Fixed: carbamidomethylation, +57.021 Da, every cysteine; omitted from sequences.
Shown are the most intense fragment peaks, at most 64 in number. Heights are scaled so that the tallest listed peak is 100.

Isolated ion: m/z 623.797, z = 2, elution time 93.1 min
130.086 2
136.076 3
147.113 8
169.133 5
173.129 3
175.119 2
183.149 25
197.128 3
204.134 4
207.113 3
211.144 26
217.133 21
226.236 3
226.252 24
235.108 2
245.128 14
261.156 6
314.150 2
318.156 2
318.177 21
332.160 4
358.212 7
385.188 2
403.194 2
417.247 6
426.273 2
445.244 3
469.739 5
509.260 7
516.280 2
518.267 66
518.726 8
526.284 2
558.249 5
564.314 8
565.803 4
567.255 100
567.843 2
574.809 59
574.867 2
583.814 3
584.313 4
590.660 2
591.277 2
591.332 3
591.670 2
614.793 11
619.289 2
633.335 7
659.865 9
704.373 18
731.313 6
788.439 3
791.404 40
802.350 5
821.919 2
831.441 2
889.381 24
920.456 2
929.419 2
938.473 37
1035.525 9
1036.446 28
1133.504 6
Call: LPFSAS[Phospho]FVGGGK, probability 99%
Modifications: phosphorylation on S6
Molecular formula: C55H84N13O18P
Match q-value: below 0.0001
Annotation: 147.113 is y1, 204.134 is y2, 261.156 is y3, 318.177 is y4, 417.247 is y5, 564.314 is y6, 731.313 is y7, 802.350 is y8, 889.381 is y9, 1036.446 is y10, 518.726 is y10(2+), 1133.504 is y11, 567.255 is y11(2+), 211.144 is b2, 358.212 is b3, 445.244 is b4, 516.280 is b5, 929.419 is b8, 130.086 is y1-NH3, 633.335 is y7-H3PO4, 704.373 is y8-H3PO4, 791.404 is y9-H3PO4, 938.473 is y10-H3PO4, 469.739 is y10-H3PO4(2+), 1035.525 is y11-H3PO4, 518.267 is y11-H3PO4(2+), 558.249 is y11-H2O(2+), 831.441 is b8-H3PO4, 183.149 is a2, 574.809 is parent-H3PO4(2+), 614.793 is parent-H2O(2+), 207.113 is int(FS-CO), 217.133 is int(PF-CO), 235.108 is int(FS), 245.128 is int(PF), 314.150 is int(PFS-H2O), 332.160 is int(PFS)

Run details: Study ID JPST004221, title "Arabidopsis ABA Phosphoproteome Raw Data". Biological source: Arabidopsis thaliana. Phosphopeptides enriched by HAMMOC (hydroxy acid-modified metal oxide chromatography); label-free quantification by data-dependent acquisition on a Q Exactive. Experimental condition: strain: Col-0; genotype: wild type; material: root; treatment: abscisic acid (ABA); dose: 50 µM; time: 0 min; extract: phosphopeptide enrichment (HAMMOC). Proteolysis was carried out with trypsin. Instrument = Q Exactive; fragmentation = HCD.